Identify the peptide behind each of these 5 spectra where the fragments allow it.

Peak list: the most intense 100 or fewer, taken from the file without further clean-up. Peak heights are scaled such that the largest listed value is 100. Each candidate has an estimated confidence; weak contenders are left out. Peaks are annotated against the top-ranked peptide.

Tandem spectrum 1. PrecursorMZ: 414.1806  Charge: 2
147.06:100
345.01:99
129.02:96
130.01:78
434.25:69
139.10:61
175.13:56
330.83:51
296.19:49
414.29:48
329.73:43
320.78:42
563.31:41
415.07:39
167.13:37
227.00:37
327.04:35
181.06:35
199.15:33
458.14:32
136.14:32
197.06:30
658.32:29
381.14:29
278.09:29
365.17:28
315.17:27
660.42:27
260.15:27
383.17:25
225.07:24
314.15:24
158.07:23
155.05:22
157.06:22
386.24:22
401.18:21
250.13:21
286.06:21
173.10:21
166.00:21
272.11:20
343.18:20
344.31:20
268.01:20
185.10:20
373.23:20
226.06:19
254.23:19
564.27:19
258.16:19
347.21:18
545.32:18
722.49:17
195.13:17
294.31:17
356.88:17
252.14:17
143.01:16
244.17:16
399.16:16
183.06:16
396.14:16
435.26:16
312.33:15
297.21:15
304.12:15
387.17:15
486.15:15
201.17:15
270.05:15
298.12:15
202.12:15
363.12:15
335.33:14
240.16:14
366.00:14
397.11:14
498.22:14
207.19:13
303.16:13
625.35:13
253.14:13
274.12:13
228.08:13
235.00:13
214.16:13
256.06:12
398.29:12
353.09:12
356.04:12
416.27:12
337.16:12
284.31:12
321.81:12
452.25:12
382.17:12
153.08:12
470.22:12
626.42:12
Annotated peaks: 147.06 (y1 +K) | 260.15 (y2 +I) | 347.21 (y3 +S) | 434.25 (y4 +S) | 563.31 (y5 +E) | 660.42 (y6 +P) | 330.83 (y6++) | 129.02 (y1-H2O) | 167.13 (b2-H3PO4) | 296.19 (b3-H3PO4) | 383.17 (b4-H3PO4) | 470.22 (b5-H3PO4) | 435.26 (y4 M+1) | 564.27 (y5 M+1)
Candidates:
1. S(ph)PESSIK	0.90

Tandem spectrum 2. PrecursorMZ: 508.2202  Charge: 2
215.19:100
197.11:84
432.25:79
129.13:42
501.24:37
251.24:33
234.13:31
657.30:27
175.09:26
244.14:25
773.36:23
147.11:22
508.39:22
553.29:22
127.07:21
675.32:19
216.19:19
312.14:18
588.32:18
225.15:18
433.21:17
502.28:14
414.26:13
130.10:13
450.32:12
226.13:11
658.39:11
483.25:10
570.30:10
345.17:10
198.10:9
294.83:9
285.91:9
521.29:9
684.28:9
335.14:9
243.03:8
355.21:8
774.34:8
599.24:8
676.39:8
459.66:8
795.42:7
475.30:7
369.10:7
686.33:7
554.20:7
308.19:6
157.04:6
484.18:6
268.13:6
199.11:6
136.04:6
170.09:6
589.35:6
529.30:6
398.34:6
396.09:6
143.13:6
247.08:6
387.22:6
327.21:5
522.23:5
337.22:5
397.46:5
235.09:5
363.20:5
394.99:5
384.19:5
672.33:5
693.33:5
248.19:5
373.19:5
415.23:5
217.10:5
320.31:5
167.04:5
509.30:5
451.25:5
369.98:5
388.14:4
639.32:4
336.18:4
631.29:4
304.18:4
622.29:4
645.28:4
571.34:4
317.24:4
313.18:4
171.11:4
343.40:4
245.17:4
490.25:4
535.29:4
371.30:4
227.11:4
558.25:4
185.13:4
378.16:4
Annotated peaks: 147.11 (y1 +K) | 234.13 (y2 +S) | 335.14 (y3 +T) | 432.25 (y4 +P) | 599.24 (y5 +S(ph)) | 686.33 (y6 +S) | 773.36 (y7 +S) | 243.03 (b2 +EI) | 129.13 (y1-H2O) | 414.26 (y4-H2O) | 501.24 (y5-H3PO4) | 251.24 (y5-H3PO4++) | 588.32 (y6-H3PO4) | 294.83 (y6-H3PO4++) | 675.32 (y7-H3PO4) | 225.15 (b2-H2O) | 312.14 (b3-H2O) | 684.28 (b7-H3PO4) | 215.19 (a2) | 433.21 (y4 M+1) | 502.28 (y5-H3PO4 M+1) | 589.35 (y6-H3PO4 M+1) | 676.39 (y7-H3PO4 M+1) | 774.34 (y7 M+1)
Candidates:
1. EISSS(ph)PTSK	0.95

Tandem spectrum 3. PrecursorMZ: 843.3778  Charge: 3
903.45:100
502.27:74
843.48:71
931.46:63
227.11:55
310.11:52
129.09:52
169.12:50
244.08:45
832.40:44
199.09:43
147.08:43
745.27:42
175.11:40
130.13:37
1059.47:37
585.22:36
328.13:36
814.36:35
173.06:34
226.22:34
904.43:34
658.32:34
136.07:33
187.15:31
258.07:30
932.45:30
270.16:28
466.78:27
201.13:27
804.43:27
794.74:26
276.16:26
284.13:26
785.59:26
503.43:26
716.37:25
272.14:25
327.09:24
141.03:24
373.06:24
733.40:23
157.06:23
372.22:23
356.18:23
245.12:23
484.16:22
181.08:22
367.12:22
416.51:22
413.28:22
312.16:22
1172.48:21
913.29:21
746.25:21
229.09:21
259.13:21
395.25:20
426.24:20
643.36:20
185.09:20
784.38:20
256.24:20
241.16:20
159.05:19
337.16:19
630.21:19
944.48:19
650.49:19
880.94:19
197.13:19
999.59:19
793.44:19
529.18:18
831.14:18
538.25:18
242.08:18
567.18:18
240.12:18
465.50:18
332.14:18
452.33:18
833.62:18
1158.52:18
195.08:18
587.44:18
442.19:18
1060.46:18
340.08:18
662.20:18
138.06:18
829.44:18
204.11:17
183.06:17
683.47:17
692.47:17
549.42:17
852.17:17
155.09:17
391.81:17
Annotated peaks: 147.08 (y1 +K) | 276.16 (y2 +E) | 502.27 (y4 +PE) | 814.36 (y6 +MT(ph)) | 658.32 (b5) | 745.27 (b6 +S) | 832.40 (b7 +S) | 931.46 (b8 +V) | 129.09 (y1-H2O) | 585.22 (y5-H3PO4) | 716.37 (y6-H3PO4) | 829.44 (y7-H3PO4) | 944.48 (y8-H3PO4) | 1059.47 (y9-H3PO4) | 372.22 (a3) | 804.43 (a7) | 503.43 (y4 M+1) | 746.25 (b6 M+1) | 932.45 (b8 M+1) | 1060.46 (y9-H3PO4 M+1)
Candidates:
1. KRDEESSVPETIDDLMT(ph)PEEK	0.98

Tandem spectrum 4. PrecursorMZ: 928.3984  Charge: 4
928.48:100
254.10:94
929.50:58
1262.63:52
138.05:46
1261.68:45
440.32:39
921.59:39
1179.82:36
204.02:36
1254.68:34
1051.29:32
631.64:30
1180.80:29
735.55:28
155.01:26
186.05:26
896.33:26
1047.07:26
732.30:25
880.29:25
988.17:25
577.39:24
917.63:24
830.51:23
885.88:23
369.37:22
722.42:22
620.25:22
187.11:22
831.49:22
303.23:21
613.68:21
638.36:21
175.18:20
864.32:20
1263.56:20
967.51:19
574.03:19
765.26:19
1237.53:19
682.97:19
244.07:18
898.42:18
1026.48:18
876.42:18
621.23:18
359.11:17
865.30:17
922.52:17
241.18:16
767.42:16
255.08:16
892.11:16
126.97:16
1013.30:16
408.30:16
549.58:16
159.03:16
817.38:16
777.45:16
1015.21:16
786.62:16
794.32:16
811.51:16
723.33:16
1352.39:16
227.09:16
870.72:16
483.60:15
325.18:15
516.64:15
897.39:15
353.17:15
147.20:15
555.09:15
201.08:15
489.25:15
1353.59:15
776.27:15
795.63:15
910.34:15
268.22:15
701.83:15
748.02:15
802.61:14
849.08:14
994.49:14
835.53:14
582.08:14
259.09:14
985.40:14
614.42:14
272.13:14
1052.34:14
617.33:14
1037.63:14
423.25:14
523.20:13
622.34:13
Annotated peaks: 175.18 (y1 +R) | 303.23 (y2 +Q) | 440.32 (y3 +H) | 577.39 (y4 +H) | 777.45 (y6 +SL) | 921.59 (y8 +SG) | 1261.68 (y11 +PQD) | 631.64 (y11++) | 917.63 (y16++) | 1179.82 (y22++) | 254.10 (b2 +RP) | 1237.53 (b11) | 423.25 (y3-NH3) | 638.36 (b6-H3PO4) | 767.42 (b7-H3PO4) | 994.49 (b8 or b19-H2O++) | 922.52 (y8 M+1)
Candidates:
1. RPS(ph)AEDEEGEGDPGLGTVEEDQAPQDSGSLHHQR selected as M+1	0.98

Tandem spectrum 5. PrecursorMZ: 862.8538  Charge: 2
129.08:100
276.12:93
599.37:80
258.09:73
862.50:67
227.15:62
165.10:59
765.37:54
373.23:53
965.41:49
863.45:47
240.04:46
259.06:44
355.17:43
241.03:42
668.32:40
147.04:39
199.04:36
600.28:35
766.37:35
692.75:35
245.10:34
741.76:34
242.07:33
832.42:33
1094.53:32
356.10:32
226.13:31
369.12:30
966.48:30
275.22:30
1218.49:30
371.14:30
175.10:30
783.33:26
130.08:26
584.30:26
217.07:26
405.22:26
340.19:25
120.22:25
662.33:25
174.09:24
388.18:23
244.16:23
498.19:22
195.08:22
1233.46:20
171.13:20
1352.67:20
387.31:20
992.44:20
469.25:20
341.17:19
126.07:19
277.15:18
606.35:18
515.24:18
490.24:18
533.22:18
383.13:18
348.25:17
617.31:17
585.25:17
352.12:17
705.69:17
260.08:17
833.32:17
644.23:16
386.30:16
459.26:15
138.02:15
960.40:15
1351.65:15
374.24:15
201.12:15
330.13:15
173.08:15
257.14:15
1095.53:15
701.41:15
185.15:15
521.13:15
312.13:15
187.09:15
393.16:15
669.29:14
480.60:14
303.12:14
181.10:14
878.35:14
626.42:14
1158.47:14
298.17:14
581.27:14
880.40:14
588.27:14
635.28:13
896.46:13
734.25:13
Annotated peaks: 175.10 (y1 +R) | 373.23 (y3 +PT) | 599.37 (y5 +PE) | 766.37 (y6 +S(ph)) | 960.40 (y8 +PP) | 405.22 (b3 +FQE) | 533.22 (b4 +Q) | 662.33 (b5 +E) | 765.37 (b6 +C) | 1352.67 (b11) | 668.32 (y6-H3PO4) | 965.41 (y9-H3PO4) | 1094.53 (y10-H3PO4) | 258.09 (b2-H2O) | 387.31 (b3-H2O) | 388.18 (b3-NH3) | 515.24 (b4-H2O) | 644.23 (b5-H2O) | 276.12 (y2 or b2) | 1351.65 (y12-H3PO4 or b12-H3PO4) | 374.24 (y3 M+1) | 600.28 (y5 M+1) | 669.29 (y6-H3PO4 M+1) | 966.48 (y9-H3PO4 M+1) | 1095.53 (y10-H3PO4 M+1)
Candidates:
1. FQEQECPPS(ph)PEPTR	0.55
2. FQEQECPPSPEPT(ph)R	0.40
These differ only in where the modification sits.

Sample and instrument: Origin (species): Mus musculus. The instrument in this experiment was Orbitrap Fusion Lumos. Fragment m/z values are accurate only to about 0.5.